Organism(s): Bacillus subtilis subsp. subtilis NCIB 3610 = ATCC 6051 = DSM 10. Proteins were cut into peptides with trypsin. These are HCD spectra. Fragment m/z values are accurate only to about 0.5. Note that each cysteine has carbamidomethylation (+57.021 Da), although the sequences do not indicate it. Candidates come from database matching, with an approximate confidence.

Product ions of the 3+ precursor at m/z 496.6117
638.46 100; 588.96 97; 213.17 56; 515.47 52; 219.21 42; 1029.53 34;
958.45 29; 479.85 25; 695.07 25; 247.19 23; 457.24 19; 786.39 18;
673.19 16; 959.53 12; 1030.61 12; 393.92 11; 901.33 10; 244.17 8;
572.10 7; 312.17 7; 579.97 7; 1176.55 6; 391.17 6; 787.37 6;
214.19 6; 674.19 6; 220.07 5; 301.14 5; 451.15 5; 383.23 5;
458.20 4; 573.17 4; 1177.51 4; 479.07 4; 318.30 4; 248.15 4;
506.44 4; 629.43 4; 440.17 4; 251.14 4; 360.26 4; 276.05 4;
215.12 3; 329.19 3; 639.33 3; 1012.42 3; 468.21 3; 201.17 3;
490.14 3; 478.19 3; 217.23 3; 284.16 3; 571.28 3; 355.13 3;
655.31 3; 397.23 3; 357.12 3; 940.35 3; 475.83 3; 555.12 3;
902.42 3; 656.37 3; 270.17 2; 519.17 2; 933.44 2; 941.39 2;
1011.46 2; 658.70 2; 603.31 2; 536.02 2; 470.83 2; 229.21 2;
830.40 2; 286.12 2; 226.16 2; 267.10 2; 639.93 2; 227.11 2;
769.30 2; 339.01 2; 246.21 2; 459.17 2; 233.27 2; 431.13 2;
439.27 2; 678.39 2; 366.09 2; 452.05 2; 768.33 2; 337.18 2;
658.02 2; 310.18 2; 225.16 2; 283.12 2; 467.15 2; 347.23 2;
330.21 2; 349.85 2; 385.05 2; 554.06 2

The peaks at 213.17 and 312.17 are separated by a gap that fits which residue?
Between the peaks lies a gap of 99.00, matching valine (V), for which the residue mass is 99.07.

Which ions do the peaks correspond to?
244.17 y2, 301.14 y3, 457.24 y4, 673.19 y6, 786.39 y7, 393.92 y7^2, 901.33 y8, 451.15 y8^2, 958.45 y9, 479.85 y9^2, 1029.53 y10, 515.47 y10^2, 1176.55 y11, 588.96 y11^2, 638.46 y12^2, 695.07 y13^2, 213.17 b2, 312.17 b3, 439.27 y4-H2O, 440.17 y4-NH3, 655.31 y6-H2O, 458.20 y4 M+1, 674.19 y6 M+1, 787.37 y7 M+1, 902.42 y8 M+1, 959.53 y9 M+1, 1030.61 y10 M+1, 1177.51 y11 M+1

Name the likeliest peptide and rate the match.
VLVFAGDLTDRGPK
Confidence: confident, 99%
Competing matches: none

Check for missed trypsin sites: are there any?
Yes, 1; the enzyme did not cut after R11.

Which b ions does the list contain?
b2 and b3.

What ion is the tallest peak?
m/z 638.46 represents y12^2, namely the last 12 residues (VFAGDLTDRGPK), charge 2+.

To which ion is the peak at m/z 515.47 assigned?
The identity of the m/z 515.47 peak is y10^2: the last 10 residues (AGDLTDRGPK), charge 2+.